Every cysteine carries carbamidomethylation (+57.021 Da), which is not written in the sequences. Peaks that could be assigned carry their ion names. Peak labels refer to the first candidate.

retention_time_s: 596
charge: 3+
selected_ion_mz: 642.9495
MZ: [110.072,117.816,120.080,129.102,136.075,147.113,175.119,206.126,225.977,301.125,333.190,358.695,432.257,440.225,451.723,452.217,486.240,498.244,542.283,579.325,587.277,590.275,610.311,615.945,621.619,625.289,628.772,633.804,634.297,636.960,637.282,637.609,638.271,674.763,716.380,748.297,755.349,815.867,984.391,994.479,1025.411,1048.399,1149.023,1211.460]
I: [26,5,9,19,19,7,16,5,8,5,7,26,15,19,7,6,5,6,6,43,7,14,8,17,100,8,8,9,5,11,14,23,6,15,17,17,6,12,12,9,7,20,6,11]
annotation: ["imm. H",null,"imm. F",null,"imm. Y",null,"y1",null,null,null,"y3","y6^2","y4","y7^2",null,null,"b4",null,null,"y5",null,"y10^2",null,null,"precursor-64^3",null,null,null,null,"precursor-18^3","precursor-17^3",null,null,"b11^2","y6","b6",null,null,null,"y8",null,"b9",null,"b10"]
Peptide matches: {"REAEM[Oxidation]DGQDYHFVASR": "99%"}
Elemental formula: C80H119N25O29S | Precursor mass error: -3.1 ppm | Explained intensity: 67% | Bonds covered: 9 of 15 | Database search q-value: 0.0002 | Neutral mass: 1925.827 Da

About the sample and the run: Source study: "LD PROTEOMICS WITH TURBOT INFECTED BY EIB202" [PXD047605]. The material is from Scophthalmus maximus. Conditions of this sample: material: liver lipid droplets; time: 48 hours post-injection; treatment: PBS injection (control). The protein sample was treated with trypsin for digestion. Instrument and fragmentation method: Q Exactive HF, HCD.